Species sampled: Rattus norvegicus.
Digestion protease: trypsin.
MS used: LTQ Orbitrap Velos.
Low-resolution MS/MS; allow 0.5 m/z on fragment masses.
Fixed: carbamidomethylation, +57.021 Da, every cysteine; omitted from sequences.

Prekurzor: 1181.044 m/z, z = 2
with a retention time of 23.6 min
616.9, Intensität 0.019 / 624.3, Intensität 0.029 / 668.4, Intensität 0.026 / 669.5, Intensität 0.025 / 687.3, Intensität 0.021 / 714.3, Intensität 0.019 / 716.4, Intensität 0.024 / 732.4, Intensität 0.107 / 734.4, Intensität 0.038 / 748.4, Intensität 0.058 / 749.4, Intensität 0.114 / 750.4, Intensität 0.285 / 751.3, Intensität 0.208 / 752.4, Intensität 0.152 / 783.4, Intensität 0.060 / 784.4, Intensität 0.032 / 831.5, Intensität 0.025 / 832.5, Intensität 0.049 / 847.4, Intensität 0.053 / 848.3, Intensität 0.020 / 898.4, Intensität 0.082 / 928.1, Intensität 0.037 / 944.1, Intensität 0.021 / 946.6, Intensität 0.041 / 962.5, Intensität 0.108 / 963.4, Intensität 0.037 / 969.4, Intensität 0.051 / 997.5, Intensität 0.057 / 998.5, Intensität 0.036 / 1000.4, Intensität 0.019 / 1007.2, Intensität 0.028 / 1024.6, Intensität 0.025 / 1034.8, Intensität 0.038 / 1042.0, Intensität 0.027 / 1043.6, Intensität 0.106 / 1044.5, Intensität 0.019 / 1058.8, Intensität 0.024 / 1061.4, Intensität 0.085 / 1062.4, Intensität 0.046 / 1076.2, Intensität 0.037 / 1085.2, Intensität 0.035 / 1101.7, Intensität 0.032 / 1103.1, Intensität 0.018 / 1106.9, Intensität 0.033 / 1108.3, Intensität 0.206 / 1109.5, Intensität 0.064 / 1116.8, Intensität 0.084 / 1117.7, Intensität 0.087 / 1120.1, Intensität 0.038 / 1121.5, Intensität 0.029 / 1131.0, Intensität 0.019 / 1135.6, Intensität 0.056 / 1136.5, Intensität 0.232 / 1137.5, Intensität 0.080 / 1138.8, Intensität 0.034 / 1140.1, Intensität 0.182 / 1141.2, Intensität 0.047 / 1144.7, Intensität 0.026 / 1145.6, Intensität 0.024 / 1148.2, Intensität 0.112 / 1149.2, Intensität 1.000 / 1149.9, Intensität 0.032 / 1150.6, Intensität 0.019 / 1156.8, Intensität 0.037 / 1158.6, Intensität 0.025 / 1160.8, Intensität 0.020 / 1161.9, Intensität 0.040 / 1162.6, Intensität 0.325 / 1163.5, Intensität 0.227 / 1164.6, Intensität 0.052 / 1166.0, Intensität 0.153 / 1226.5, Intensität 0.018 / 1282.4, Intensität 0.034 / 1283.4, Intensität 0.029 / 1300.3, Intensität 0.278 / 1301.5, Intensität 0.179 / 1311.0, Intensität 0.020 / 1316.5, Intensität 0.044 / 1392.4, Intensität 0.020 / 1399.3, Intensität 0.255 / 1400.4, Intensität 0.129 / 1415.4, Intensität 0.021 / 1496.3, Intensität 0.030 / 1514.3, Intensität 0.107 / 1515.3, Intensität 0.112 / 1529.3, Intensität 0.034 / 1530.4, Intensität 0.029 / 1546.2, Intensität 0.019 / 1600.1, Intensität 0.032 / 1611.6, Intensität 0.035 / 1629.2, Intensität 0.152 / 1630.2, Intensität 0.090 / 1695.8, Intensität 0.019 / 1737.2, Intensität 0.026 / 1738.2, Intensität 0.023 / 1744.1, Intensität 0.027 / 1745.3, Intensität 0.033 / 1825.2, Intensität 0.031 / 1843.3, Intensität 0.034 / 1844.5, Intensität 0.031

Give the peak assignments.
y5+ at 624.3 | y7+ at 832.5 | y8+ at 969.4 | y11+ at 1300.3 | b6+ at 732.4 | b7+ at 847.4 | b8+ at 962.5 | b9+ at 1061.4 | b10+ at 1158.6 | y14-H2O+ at 1611.6 | b6-H2O+ at 714.3 | b19++ or y19-H2O++ at 1108.3 | y9+ or y19++ at 1116.8 | b7+ isotope at 848.3 | b8+ isotope at 963.4 | b9+ isotope at 1062.4 | y11+ isotope at 1301.5

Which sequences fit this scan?
KM(ox)EIVDDDVPSFHAHGYQEK
Match confidence: high
Close rivals: none

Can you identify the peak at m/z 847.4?
Assignment for m/z 847.4: b7+, i.e. the first 7 residues (KMEIVDD), charge 1+.